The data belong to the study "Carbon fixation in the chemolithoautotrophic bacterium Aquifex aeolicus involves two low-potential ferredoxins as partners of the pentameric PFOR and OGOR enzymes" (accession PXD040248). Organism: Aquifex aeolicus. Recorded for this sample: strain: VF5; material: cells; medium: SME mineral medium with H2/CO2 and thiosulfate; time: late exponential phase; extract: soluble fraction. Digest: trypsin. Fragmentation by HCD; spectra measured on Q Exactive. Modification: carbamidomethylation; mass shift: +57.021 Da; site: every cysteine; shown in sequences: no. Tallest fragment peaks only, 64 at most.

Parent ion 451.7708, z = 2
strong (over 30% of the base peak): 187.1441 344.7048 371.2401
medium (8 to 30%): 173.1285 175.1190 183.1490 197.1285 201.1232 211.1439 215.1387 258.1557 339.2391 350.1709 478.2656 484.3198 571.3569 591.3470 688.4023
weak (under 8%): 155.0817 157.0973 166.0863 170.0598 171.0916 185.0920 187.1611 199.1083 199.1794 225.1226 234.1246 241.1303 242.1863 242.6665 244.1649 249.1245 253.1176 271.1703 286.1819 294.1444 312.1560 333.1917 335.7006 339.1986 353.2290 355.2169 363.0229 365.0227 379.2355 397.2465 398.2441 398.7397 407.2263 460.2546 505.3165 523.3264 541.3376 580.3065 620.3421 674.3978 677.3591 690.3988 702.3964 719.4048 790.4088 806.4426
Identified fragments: y1 +F at 166.0863, y2 +S at 253.1176, y3 +P at 350.1709, y4 +K at 478.2656, y5 +I at 591.3470, y6 +P at 688.4023, y6 2+ at 344.7048, b2 +TL at 215.1387, y4-H2O at 460.2546, y6-H2O 2+ at 335.7006, b2-H2O at 197.1285, a2 at 187.1441, int PS-CO at 157.0973, int LP-CO at 183.1490, int PS at 185.0920, int LP at 211.1439, int IK at 242.1863, int PIK at 339.2391, int PIKPS at 523.3264
Rank 1: TLPIKPSF
Confidence in the match: 0.99
Chemical formula: C44H71N9O11; Theoretical neutral mass: 901.5273 Da; Precursor error: -0.3 ppm; Explained intensity: 59%; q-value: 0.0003; Source protein: CN hydrolase domain-containing protein (aq_103, O66508); Location: 239-246; Organism: Aquifex aeolicus; Order not fixed by the main ion series: T1-L2